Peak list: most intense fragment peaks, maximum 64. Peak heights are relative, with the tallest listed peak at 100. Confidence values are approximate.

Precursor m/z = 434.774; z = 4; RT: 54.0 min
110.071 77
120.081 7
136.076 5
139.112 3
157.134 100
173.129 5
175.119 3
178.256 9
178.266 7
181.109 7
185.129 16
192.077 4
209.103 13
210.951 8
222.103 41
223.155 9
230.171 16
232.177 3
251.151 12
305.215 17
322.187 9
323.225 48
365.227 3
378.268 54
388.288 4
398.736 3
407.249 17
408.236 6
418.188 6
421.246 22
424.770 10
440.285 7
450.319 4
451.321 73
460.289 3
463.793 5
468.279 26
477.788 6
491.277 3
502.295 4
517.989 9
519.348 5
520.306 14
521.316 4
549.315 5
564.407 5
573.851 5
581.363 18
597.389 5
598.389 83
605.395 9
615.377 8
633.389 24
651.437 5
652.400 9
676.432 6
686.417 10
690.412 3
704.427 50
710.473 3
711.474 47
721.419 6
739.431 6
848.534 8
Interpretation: (tmtpro)-ALTGGIAHLFK(tmtpro)
Certainty: confident
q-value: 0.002
Residues the ladder does not order: A1-T3
Fragment assignments: y1 at 451.32; y2 at 598.39; y3 at 711.47; y4 at 848.53; y4^2 at 424.77; y5^2 at 460.29; y8^2 at 573.85; b5 at 704.43; y2-NH3 at 581.36; y9-H2O^2 at 615.38; b5-H2O at 686.42; a5 at 676.43; int IAH at 322.19; imm H at 110.07; imm F at 120.08; whole tag at 305.22

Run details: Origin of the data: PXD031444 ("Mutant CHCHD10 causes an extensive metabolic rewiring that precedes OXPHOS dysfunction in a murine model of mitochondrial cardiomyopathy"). The sample originates from Mus musculus. Experimental condition: material: heart. Protein cleavage by trypsin. The instrument was Orbitrap Fusion Lumos, and the fragmentation method was HCD.